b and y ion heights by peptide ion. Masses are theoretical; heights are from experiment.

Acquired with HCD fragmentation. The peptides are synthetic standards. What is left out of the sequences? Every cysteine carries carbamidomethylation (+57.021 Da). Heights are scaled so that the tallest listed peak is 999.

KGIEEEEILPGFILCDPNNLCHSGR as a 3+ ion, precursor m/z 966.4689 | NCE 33
```
175.119 : 78 [y1+]
232.140 : 78 [y2+]
319.172 : 188 [y3+]
422.198 : 28 [y7++]
428.250 : 34 [b4+]
456.231 : 161 [y4+]
479.220 : 32 [y8++]
527.746 : 444 [y9++]
557.293 : 44 [b5+]
585.259 : 50 [y10++]
598.314 : 22 [b11++]
616.262 : 227 [y5+]
665.275 : 86 [y11++]
671.848 : 43 [b12++]
686.336 : 57 [b6+]
721.817 : 90 [y12++]
728.390 : 26 [b13++]
729.346 : 95 [y6+]
778.359 : 41 [y13++]
815.378 : 161 [b7+]
843.389 : 117 [y7+]
880.404 : 25 [y15++]
928.462 : 329 [b8+]
928.930 : 249 [y16++]
957.432 : 90 [y8+]
985.472 : 51 [y17++]
1041.546 : 418 [b9+]
1054.485 : 999 [y9+]
1169.512 : 200 [y10+]
1195.620 : 87 [b11+]
1329.542 : 338 [y11+]
1342.689 : 151 [b12+]
1442.626 : 258 [y12+]
1455.773 : 60 [b13+]
1555.710 : 61 [y13+]
1856.853 : 67 [y16+]
```

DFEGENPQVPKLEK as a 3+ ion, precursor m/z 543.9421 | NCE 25
```
147.113 : 49 [y1+]
263.103 : 389 [b2+]
276.155 : 19 [y2+]
307.697 : 15 [y5++]
357.231 : 6 [y6++]
389.239 : 15 [y3+]
392.145 : 79 [b3+]
421.261 : 7 [y7++]
449.167 : 11 [b4+]
469.787 : 259 [y8++]
517.334 : 5 [y4+]
526.809 : 207 [y9++]
578.209 : 6 [b5+]
591.330 : 58 [y10++]
614.387 : 204 [y5+]
619.841 : 842 [y11++]
684.362 : 999 [y12++]
692.252 : 8 [b6+]
713.456 : 39 [y6+]
742.357 : 24 [b13++]
757.896 : 4 [y13++]
841.514 : 11 [y7+]
917.364 : 4 [b8+]
938.567 : 126 [y8+]
1016.432 : 3 [b9+]
1052.610 : 11 [y9+]
```

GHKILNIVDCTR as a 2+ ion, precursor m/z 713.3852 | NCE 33
```
175.119 : 146 [y1+]
195.088 : 919 [b2+]
323.183 : 343 [b3+]
436.197 : 287 [y3+]
436.267 : 479 [b4+]
549.351 : 92 [b5+]
551.224 : 138 [y4+]
616.345 : 235 [y10++]
650.293 : 205 [y5+]
763.377 : 175 [y6+]
776.478 : 67 [b7+]
877.420 : 551 [y7+]
990.504 : 999 [y8+]
1103.588 : 882 [y9+]
1231.683 : 311 [y10+]
```

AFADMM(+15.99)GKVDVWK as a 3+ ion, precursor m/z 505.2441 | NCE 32
```
147.113 : 473 [y1+]
219.113 : 560 [b2+]
290.150 : 34 [b3+]
333.192 : 402 [y2+]
432.261 : 251 [y3+]
489.758 : 216 [y8++]
547.287 : 114 [y4+]
555.278 : 427 [y9++]
612.791 : 428 [y10++]
646.356 : 196 [y5+]
648.310 : 999 [y11++]
721.844 : 102 [y12++]
774.451 : 65 [y6+]
831.472 : 421 [y7+]
978.508 : 126 [y8+]
```

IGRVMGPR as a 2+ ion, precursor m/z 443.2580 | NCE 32
```
171.113 : 129 [b2+]
175.119 : 999 [y1+]
272.172 : 128 [y2+]
327.214 : 279 [b3+]
329.193 : 231 [y3+]
358.205 : 129 [y6++]
386.716 : 88 [y7++]
426.282 : 77 [b4+]
460.234 : 342 [y4+]
557.323 : 228 [b5+]
559.302 : 543 [y5+]
614.344 : 485 [b6+]
711.397 : 208 [b7+]
```

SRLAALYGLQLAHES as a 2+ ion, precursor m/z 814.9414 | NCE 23
```
244.140 : 21 [b2+]
372.151 : 282 [y3+]
443.188 : 100 [y4+]
499.299 : 28 [b5+]
556.273 : 76 [y5+]
593.851 : 29 [b11++]
612.383 : 105 [b6+]
629.369 : 36 [b12++]
697.899 : 429 [b13++]
762.420 : 999 [b14++]
771.425 : 44 [y14++]
775.446 : 36 [b7+]
797.415 : 101 [y7+]
854.437 : 66 [y8+]
945.552 : 55 [b9+]
1017.500 : 56 [y9+]
1073.610 : 82 [b10+]
1186.694 : 80 [b11+]
1257.731 : 209 [b12+]
```